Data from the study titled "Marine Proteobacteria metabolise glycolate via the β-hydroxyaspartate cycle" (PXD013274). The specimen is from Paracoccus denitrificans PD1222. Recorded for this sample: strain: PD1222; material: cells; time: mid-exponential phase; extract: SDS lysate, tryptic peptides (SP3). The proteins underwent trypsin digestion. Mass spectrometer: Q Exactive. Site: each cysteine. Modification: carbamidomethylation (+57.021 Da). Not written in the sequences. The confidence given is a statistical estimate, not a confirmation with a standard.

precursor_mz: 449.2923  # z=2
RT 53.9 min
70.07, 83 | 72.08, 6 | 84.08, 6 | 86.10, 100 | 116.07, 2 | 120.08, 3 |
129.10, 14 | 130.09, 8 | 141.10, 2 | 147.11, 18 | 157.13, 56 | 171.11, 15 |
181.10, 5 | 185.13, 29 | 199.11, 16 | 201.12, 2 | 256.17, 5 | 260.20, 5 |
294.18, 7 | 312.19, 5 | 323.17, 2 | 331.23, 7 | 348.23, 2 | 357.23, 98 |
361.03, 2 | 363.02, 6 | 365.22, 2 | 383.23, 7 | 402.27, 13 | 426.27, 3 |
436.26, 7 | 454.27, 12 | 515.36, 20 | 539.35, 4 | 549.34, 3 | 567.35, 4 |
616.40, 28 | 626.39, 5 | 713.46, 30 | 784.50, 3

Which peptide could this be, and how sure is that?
{"LAPTIAALK": "99%"}

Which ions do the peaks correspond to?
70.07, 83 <immonium P> | 72.08, 6 <?> | 84.08, 6 <immonium K-NH3> | 86.10, 100 <immonium L/I> | 116.07, 2 <?> | 120.08, 3 <?> |
129.10, 14 <y1-H2O> | 130.09, 8 <y1-NH3> | 141.10, 2 <?> | 147.11, 18 <y1> | 157.13, 56 <a2> | 171.11, 15 <int(PT-CO)> |
181.10, 5 <int(PT-H2O)> | 185.13, 29 <b2> | 199.11, 16 <int(PT)> | 201.12, 2 <?> | 256.17, 5 <int(IAA)> | 260.20, 5 <y2> |
294.18, 7 <int(PTI-H2O)> | 312.19, 5 <int(PTI)> | 323.17, 2 <?> | 331.23, 7 <y3> | 348.23, 2 <y7-H2O^2+> | 357.23, 98 <y7^2+> |
361.03, 2 <?> | 363.02, 6 <?> | 365.22, 2 <b4-H2O> | 383.23, 7 <b4> | 402.27, 13 <y4> | 426.27, 3 <?> |
436.26, 7 <?> | 454.27, 12 <int(PTIAA)> | 515.36, 20 <y5> | 539.35, 4 <a6> | 549.34, 3 <b6-H2O> | 567.35, 4 <b6> |
616.40, 28 <y6> | 626.39, 5 <?> | 713.46, 30 <y7> | 784.50, 3 <y8>